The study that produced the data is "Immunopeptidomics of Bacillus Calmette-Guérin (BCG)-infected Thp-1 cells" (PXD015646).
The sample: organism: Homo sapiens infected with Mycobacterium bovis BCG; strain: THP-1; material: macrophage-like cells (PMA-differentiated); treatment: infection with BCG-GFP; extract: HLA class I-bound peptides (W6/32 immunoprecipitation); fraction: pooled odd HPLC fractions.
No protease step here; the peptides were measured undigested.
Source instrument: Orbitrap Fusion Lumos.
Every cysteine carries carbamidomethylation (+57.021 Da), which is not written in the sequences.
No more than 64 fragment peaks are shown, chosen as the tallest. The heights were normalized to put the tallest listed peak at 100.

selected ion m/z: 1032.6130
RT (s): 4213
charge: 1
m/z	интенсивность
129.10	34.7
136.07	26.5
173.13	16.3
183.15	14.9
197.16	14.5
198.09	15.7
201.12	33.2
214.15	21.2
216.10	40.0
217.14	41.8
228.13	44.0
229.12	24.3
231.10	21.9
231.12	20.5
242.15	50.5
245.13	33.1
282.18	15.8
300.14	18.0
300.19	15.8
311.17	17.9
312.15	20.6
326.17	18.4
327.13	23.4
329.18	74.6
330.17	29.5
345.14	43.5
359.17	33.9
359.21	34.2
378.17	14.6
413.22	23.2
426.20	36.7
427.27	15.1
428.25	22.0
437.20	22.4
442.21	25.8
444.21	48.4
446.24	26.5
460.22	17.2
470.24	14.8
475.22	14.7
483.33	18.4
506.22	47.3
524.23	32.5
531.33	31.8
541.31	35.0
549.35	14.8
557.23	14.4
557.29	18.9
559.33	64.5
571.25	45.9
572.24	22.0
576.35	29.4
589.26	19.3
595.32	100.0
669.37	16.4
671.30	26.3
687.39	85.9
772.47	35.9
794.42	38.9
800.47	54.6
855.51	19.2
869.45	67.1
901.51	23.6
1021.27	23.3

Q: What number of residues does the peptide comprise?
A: The peptide is 9 residues long.

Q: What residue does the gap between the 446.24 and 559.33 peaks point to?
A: They sit 113.09 apart, and that matches leucine or isoleucine (L/I) (residue mass 113.08).

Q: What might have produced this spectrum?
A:
1. KMVSIQITL - high

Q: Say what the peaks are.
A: b3 (359.21), b4 (446.24), a5 (531.33), b5-H2O (541.31), b5 (559.33), b6-H2O (669.37), b6 (687.39), a7 (772.47), b7 (800.47), b8 (901.51)

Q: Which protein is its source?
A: AP-3 complex subunit beta-1 (AP3B1, O00203, Homo sapiens), residues 898 to 906.

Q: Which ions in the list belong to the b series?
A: b3, b4, b5, b6, b7 and b8.

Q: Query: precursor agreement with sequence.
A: The m/z calculates to 1032.6122, so the error is +0.8 ppm.